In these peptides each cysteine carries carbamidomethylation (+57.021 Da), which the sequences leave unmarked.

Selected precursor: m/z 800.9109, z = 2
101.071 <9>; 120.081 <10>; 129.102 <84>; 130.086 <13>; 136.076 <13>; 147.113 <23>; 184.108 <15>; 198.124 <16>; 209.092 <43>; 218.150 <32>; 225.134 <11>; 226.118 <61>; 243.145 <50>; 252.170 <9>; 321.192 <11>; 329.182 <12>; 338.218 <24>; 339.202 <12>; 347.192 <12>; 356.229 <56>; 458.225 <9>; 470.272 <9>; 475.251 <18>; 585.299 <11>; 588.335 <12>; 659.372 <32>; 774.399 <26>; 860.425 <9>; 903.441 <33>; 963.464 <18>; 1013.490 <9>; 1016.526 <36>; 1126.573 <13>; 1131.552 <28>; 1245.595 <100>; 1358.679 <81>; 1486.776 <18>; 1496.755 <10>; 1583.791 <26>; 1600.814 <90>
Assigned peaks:
  101.07 imm Q
  129.10 y1-H2O
  130.09 y1-NH3
  147.11 y1
  218.15 y2
  225.13 b2-H2O
  226.12 b2-NH3
  243.15 b2
  329.18 y3-H2O
  338.22 b3-H2O
  339.20 b3-NH3
  347.19 y3
  356.23 b3
  458.23 y4-NH3
  470.27 b4
  475.25 y4
  585.30 b5
  588.34 y5
  659.37 y6
  774.40 y7
  903.44 y8
  1013.49 b9
  1016.53 y9
  1126.57 b10
  1131.55 y10
  1245.60 y11
  1358.68 y12
  1486.78 y13
  1600.81 prec
Matches:
  NKLNDLEDALQQ[Deamidated]AK - secure, 98%
Mods: deamidation on Q12
Explained intensity: 84%
Measured neutral mass: 1599.807 Da
Residues whose order the peaks leave open: none

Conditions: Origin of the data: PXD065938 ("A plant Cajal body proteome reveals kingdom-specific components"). The sample material stems from Nicotiana benthamiana. Conditions of this sample: material: leaf; extract: streptavidin-enriched biotinylated proteins; treatment: biotin labelling; method: Q Exactive HF, top7; pooled peak list. Enzymatic digestion was performed using trypsin. Where isotope peaks gave a fragment's charge, it was converted to its singly charged m/z.